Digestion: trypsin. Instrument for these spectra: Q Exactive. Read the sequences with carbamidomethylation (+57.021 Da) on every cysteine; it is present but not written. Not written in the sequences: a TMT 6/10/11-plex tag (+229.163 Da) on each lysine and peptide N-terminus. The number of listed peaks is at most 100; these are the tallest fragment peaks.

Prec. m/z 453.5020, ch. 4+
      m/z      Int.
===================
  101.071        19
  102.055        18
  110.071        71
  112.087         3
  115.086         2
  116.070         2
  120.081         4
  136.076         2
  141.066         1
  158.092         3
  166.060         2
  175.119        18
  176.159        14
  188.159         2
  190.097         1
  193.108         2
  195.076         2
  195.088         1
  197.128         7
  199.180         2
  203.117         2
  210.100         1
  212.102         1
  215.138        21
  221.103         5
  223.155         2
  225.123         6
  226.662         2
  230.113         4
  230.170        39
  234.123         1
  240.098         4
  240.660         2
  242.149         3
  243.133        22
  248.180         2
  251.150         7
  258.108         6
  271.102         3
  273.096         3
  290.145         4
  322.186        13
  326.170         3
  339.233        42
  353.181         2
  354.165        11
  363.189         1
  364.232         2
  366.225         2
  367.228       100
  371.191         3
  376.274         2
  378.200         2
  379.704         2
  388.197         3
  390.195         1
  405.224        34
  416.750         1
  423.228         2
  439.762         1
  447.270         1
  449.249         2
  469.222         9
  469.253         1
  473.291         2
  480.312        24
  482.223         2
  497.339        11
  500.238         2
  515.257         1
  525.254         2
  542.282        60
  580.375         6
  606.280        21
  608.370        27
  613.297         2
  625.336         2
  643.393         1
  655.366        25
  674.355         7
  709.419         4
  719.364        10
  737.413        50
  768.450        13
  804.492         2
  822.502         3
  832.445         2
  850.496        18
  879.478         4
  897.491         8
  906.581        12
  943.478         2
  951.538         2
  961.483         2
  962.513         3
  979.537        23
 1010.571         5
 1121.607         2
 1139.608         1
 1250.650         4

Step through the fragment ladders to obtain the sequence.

Precursor neutral mass is 1809.979 Da (m/z 453.5020, charge state 4+).

The y ladder begins at 19.018 (water plus a proton) and is read from the C-terminus:
y1 175.119: +156.101 = R
y2 322.186: +147.067 = F
y3 469.222: +147.036 = M(+15.99)
y4 606.280: +137.058 = H
y5 719.364: +113.084 = L/I
y6 832.445: +113.081 = L/I
y7 961.483: +129.038 = E
From the last y ion up to MH+: 849.50 = an unresolved gap

With a proton (1.007) as the starting point, the b ladder from the N-terminus reads:
b1 367.228: +366.221 = H with the terminal +229.16
b2 480.312: +113.084 = L/I
b3 608.370: +128.058 = Q
b4 737.413: +129.043 = E
b5 850.496: +113.083 = L/I
b6 979.537: +129.041 = E

The matched sequence, HIQELEILHM(ox)FR, has a theoretical mass of 1809.976 Da. These steps cannot tell L from I.

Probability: 99%
Fragment assignments:
m/z 175.119: y1 +R
m/z 322.186: y2 +F
m/z 469.222: y3 +M(ox)
m/z 606.280: y4 +H
m/z 719.364: y5 +L
m/z 832.445: y6 +I
m/z 961.483: y7 +E
m/z 367.228: b1 +H
m/z 480.312: b2 +I
m/z 240.660: b2++
m/z 608.370: b3 +Q
m/z 737.413: b4 +E
m/z 850.496: b5 +L
m/z 979.537: b6 +E
m/z 158.092: y1-NH3
m/z 405.224: y3-CH4SO
m/z 542.282: y4-CH4SO
m/z 655.366: y5-CH4SO
m/z 768.450: y6-CH4SO
m/z 897.491: y7-CH4SO
m/z 943.478: y7-H2O
m/z 1010.571: y8-CH4SO
m/z 416.750: b5-H2O++
m/z 962.513: b6-NH3
m/z 339.233: a1
m/z 580.375: a3
m/z 709.419: a4
m/z 822.502: a5
m/z 951.538: a6
m/z 449.249: prec-NH3++++
m/z 215.138: internal-EL-CO
m/z 223.155: internal-LH-CO
m/z 225.123: internal-EL-H2O
m/z 230.113: internal-QE-CO
m/z 240.098: internal-QE-H2O
m/z 242.149: internal-IQ
m/z 243.133: internal-EL
m/z 251.150: internal-LH
m/z 258.108: internal-QE
m/z 353.181: internal-IQE-H2O
m/z 364.232: internal-ILH
m/z 371.191: internal-IQE
m/z 101.071: Imm-Q
m/z 102.055: Imm-E
m/z 110.071: Imm-H
m/z 112.087: Imm-R-NH3
m/z 120.081: Imm-F
m/z 230.170: whole tag